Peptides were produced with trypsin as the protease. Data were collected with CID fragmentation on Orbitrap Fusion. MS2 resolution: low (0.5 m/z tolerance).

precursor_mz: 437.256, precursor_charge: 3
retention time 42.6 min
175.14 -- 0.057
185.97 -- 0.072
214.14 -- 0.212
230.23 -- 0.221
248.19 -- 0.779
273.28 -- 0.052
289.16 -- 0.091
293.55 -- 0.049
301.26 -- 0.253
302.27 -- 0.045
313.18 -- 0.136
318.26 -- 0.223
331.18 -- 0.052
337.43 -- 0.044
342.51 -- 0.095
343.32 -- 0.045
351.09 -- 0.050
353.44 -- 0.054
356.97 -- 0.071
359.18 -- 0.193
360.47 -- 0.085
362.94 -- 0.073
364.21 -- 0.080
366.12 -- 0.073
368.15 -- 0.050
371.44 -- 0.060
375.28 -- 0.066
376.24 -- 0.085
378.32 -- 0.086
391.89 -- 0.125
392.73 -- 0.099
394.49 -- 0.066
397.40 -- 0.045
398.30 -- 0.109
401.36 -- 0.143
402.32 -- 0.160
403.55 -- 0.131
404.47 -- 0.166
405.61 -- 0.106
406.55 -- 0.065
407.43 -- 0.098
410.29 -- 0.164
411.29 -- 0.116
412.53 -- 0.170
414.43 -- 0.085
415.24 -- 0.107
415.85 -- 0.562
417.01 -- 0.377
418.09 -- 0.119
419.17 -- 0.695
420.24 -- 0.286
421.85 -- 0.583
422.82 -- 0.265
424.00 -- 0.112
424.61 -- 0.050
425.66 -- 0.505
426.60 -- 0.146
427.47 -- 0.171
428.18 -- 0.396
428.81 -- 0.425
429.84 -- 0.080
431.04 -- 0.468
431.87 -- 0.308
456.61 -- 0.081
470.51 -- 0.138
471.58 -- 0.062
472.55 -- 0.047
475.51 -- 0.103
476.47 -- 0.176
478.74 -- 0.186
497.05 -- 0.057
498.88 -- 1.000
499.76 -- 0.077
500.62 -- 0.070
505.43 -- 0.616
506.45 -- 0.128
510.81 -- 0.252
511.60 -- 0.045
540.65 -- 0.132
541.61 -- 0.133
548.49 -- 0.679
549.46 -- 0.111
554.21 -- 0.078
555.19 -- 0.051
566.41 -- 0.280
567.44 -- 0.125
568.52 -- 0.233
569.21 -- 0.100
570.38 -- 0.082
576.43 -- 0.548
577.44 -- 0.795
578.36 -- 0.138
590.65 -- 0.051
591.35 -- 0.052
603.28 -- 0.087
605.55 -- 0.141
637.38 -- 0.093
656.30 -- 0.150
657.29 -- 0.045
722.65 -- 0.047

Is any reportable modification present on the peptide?
Yes, modified as follows: a TMT 6/10/11-plex tag on the N-terminus.

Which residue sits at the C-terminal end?
Arginine [R].

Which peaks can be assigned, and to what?
y1 +R 175.14; y3 +PS 359.18; y10^2 505.43; b1 +[+229.1629]-A 301.26; b4 +PPA 566.41; b5 +A 637.38; b8^2 +SAR 476.47; b10^2 +PS 568.52; a1 273.28; b2 or b7^2 398.30; b4 isotope 567.44

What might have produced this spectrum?
[+229.1629]-APPAASARPSR 95%